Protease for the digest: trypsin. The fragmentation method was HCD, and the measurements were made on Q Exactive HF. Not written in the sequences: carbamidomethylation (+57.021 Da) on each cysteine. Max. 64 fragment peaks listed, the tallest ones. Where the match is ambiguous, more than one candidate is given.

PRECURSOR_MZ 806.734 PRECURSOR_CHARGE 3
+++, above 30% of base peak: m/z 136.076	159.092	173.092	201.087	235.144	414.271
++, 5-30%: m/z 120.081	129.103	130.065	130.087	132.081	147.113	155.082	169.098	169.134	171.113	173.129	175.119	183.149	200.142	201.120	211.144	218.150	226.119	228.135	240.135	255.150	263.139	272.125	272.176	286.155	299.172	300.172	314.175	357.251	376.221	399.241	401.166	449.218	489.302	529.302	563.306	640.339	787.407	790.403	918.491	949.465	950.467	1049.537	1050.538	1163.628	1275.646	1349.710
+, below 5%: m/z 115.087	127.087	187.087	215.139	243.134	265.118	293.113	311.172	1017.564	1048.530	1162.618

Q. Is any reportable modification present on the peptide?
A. The answer is no.

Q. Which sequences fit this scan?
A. AEAELMTVQAVEEVKDADISAAK, probability 0.99

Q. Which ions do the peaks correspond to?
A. 201.087 -> b2+; 173.092 -> a2+; 129.103 -> y1-H2O+; 147.113 -> y1+; 272.125 -> b3+; 130.087 -> y1-NH3+; 376.221 -> y4+; 218.150 -> y2+; 1275.646 -> y12+; 787.407 -> y15++; 299.172 -> int. VQA; 918.491 -> y9+; 489.302 -> y5+; 200.142 -> y2-H2O+; 401.166 -> b4+; 790.403 -> y8+; 1017.564 -> y10+